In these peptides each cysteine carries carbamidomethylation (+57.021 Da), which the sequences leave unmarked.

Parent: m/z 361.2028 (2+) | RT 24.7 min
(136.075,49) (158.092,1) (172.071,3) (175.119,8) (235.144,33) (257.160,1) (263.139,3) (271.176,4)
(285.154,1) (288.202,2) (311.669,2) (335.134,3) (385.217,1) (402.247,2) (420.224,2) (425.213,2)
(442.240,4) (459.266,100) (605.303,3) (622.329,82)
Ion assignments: 459.266 (y(4)); 622.329 (y(5)); 136.075 (imm Y); 235.144 (a(2)); 175.119 (y(1)); 442.240 (y(4)-NH3); 271.176 (y(2)-NH3); 605.303 (y(5)-NH3); 263.139 (b(2)); 335.134 (int YGN); 172.071 (int GN); 402.247 (y(3)); 288.202 (y(2)); 311.669 (y(5) 2+); 385.217 (y(3)-NH3); 158.092 (y(1)-NH3); 285.154 (int GNI)
Candidate peptides:
#1 VYGNIR	firm
Theoretical neutral mass: 720.3919 Da
Error: -1.1 ppm
Bonds covered: 5 of 5
Protein match: RNA-binding protein PNO1 (PNO1, Q9NRX1)
Species: Homo sapiens

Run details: Sample source (organism): Homo sapiens. The digesting enzyme was trypsin. Fragmentation by HCD.